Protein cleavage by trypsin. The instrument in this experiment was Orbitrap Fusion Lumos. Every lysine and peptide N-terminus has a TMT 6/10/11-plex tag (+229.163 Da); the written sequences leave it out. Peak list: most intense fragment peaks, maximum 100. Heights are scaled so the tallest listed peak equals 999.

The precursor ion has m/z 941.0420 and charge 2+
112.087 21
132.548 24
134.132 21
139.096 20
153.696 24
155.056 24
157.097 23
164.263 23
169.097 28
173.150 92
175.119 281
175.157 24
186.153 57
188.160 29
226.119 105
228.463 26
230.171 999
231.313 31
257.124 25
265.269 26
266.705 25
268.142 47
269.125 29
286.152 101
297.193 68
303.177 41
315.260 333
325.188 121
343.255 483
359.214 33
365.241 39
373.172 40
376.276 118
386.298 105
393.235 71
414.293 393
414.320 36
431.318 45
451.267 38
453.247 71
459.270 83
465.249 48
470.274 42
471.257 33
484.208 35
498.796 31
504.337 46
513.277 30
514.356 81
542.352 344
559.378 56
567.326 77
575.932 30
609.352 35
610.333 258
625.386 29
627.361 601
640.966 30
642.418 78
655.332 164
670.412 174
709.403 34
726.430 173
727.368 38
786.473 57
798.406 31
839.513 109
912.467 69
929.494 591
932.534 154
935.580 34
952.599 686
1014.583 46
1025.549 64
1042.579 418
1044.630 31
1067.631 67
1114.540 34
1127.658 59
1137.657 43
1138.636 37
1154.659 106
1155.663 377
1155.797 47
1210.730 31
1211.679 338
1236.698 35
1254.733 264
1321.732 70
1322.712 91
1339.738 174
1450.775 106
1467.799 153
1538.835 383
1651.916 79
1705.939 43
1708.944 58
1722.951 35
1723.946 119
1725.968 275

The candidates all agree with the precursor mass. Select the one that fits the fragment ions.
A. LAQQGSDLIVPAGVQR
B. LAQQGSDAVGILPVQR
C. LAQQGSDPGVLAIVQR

LAQQGSDLIVPAGVQR, option A.

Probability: 99%
Peak annotations: 112.087 = imm(R-NH3), 157.097 = internal-GV, 169.097 = internal-PA, 175.119 = y1, 226.119 = internal-PAG, 230.171 = tag ion, 257.124 = internal-QQ, 286.152 = y2-NH3, 303.177 = y2, 315.260 = a1, 325.188 = internal-VPAG, 343.255 = b1, 373.172 = internal-GSDL, 386.298 = a2, 414.293 = b2, 453.247 = internal-PAGVQ, 459.270 = y4, 513.277 = y5-NH3, 514.356 = a3, 542.352 = b3, 610.333 = y6-NH3, 627.361 = y6, 642.418 = a4, 670.412 = b4, 709.403 = y7-NH3, 726.430 = y7, 839.513 = y8, 912.467 = b7-NH3, 929.494 = b7, 932.534 = prec-NH3++, 935.580 = y9-NH3, 952.599 = y9, 1014.583 = a8, 1025.549 = b8-NH3, 1042.579 = b8, 1067.631 = y10, 1137.657 = b9-H2O, 1138.636 = b9-NH3, 1154.659 = y11, 1155.663 = b9, 1211.679 = y12, 1254.733 = b10, 1321.732 = y13-H2O, 1322.712 = y13-NH3, 1339.738 = y13, 1450.775 = y14-NH3, 1467.799 = y14, 1538.835 = y15